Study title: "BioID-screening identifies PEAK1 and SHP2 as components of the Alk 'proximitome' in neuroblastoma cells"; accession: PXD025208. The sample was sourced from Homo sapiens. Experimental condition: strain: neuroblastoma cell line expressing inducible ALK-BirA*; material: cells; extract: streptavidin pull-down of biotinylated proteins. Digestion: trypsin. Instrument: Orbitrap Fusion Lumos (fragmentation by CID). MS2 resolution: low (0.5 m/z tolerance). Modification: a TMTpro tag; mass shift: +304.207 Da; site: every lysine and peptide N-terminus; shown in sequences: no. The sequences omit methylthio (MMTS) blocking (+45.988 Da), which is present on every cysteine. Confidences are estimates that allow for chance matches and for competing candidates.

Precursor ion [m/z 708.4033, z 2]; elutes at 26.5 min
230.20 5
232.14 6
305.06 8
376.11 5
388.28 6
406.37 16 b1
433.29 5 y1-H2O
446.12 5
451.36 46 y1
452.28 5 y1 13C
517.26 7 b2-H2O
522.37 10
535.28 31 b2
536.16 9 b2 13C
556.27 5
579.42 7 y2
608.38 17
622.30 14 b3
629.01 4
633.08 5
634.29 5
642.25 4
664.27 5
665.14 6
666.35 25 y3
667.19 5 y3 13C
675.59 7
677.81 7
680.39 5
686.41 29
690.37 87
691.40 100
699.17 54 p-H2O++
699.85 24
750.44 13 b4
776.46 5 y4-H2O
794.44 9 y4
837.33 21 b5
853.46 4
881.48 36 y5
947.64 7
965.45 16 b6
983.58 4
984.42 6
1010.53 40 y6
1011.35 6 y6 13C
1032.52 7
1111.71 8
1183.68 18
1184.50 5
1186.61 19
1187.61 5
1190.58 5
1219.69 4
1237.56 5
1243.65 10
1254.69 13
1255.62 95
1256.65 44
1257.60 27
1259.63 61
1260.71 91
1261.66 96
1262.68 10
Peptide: TESQSQK [near certain]
PTMs: only the fixed ones
Elemental formula: C47[13C]14H104N12[15N]4O21
Monoisotopic mass: 1414.7913 Da
Precursor mass error: +0.5 ppm
Bond coverage: 6 of 6
Neutral mass: 1414.792 Da
Residues whose order the peaks leave open: none